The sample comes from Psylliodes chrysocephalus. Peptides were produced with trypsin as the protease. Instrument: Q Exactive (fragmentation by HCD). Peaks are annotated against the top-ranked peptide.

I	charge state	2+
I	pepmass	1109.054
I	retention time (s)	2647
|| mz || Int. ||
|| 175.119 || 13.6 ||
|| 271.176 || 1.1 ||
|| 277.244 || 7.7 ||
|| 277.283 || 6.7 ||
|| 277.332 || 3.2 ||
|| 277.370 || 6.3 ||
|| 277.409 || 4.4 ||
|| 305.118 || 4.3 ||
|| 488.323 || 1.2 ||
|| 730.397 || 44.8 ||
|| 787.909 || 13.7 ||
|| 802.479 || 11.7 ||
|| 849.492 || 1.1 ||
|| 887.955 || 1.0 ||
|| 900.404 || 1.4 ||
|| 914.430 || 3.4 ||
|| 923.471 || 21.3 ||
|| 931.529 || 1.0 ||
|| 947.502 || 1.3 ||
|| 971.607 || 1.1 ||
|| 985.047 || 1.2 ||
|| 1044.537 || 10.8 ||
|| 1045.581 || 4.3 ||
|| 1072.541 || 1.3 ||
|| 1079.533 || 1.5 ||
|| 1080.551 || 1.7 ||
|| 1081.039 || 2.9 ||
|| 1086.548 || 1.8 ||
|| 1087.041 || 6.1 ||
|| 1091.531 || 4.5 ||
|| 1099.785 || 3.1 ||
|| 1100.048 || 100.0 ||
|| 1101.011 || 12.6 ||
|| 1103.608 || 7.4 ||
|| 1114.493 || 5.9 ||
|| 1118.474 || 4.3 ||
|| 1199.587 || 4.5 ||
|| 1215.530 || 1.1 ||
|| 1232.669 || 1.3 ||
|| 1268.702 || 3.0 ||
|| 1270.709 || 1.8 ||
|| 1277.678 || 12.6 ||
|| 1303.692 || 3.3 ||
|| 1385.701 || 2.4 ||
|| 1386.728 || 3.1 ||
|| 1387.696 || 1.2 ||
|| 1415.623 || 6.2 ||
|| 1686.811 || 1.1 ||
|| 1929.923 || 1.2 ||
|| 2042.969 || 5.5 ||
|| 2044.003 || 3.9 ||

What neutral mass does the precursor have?
The calculation (m/z − 1.00728) × 2 returns 2216.093 Da.

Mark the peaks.
y1 +R 175.12; y4 +SLI 488.32; y7 +SNL 802.48; y8 +E 931.53; y10 +TA 1103.61; y11 +E 1232.67; y12 +A 1303.69; y13++ +R 730.40; y14++ +D 787.91; y16++ +AE 887.96; y17++ +A 923.47; y19++ +LE 1044.54; b8 914.43; b10 +AE 1114.49; b11 +T 1215.53; b13 +AE 1415.62; b18 1929.92; b19 +I 2042.97; y2-NH3 271.18; y15-NH3 1686.81; b17-NH3++ 900.40; prec-H2O++ 1100.05

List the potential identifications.
ELEAAEDRAETAESNLSLIR
Estimated probability: 0.99

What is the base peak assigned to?
m/z 1100.048 is assigned as prec-H2O++, that is, the whole peptide after loss of water.

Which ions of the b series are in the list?
b8, b10, b11, b13, b18 and b19.

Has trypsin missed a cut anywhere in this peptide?
Uncut after R8; total 1.